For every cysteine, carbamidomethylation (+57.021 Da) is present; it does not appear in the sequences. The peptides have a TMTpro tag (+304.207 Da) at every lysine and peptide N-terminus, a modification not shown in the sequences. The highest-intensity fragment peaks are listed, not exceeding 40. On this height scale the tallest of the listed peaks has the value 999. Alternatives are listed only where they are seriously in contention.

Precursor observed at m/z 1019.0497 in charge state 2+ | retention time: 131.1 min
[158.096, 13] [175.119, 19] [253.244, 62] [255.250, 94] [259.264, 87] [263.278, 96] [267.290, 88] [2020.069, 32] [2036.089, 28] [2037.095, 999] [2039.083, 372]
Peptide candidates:
1. IEAINQAIANEYEVR	60%
Neutral mass: 2036.085 Da
Annotated peaks: 175.119 y1; 2037.095 precursor

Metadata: Sample: Cricetulus griseus. Proteins were subjected to digestion with trypsin. Recorded on timsTOF Pro.